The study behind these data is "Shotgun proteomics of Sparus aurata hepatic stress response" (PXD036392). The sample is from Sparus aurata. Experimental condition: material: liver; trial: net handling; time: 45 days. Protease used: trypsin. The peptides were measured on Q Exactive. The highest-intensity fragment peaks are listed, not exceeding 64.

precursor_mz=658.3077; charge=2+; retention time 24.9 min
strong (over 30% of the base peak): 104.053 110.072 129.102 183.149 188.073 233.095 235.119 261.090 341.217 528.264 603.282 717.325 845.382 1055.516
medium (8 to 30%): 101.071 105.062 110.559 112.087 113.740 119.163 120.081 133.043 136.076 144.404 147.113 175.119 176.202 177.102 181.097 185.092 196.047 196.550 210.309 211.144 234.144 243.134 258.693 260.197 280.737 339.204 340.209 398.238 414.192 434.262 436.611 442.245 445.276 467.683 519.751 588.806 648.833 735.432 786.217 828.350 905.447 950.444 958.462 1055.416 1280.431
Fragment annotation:
y1	175.12
y6	603.28
y7	717.33
y8	845.38
y9	958.46
y10	1055.52
y10++	528.26
b2	261.09
y8-NH3	828.35
y8-H2O++	414.19
y10-NH3++	519.75
a2	233.10
internal-PLQ	339.20
imm. Q	101.07
imm. M	104.05
imm. R-NH3	112.09
Proposed peptide: MEPLQNGGGQER
Certainty: 0.99
Mods: none
Formula: C52H86N18O20S
Calculated mass: 1314.5986 Da
Precursor error: +1.7 ppm
Cleavages seen: 6 of 11
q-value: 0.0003
Protein's organism: Sparus aurata
Precursor neutral mass: 1314.601 Da